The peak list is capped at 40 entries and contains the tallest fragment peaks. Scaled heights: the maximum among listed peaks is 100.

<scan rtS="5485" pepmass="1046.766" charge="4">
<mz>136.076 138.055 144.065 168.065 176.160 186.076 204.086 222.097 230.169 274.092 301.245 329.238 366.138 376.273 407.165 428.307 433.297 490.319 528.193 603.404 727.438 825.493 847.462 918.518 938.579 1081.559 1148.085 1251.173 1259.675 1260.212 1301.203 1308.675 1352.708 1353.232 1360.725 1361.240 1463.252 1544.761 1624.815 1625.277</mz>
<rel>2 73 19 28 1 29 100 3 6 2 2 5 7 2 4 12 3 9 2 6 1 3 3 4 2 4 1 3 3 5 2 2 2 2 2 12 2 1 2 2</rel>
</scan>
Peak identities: 376.27: y1+; 433.30: y2+; 490.32: y3+; 603.40: y4+; 847.46: y6+; 918.52: y7+; 1081.56: y8+; 1308.68: y10+; 329.24: b1+; 428.31: b2+; 825.49: b7+; 938.58: b8+; 301.25: a1+; 138.06: HexNAc fragment; 144.07: HexNAc fragment; 168.07: HexNAc-2H2O; 186.08: HexNAc-H2O; 204.09: HexNAc; 366.14: HexHexNAc; 528.19: Hex2HexNAc; 1259.68: Y0++; 1361.24: Y1++; 1624.82: Y4++; 136.08: immonium Y; 230.17: tag ion
Peptide candidates: {"[+229.1629]-VVPGSGVLNGTQVYAEDLGGK[+229.1629] carrying about 1664 Da of N-glycan of unsettled composition, taking the precursor as the M+2 isotope peak": "highly likely, 90%"}
Observed mass: 4183.035 Da

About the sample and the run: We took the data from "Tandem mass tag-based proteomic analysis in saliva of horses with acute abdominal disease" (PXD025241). The analysed material came from Equus caballus. Saliva collected by Salivette; acetone precipitation, DTT reduction, iodoacetamide alkylation, trypsin digestion, TMT 6-plex labelling with pooled internal standard; nano-LC (UltiMate 3000 RSLCnano) with Q Exactive Plus MS/MS. Conditions of this sample: material: saliva; mixed conditions: acute abdominal disease and healthy horses with pooled internal standard. Enzyme: trypsin. Measured on Q Exactive Plus.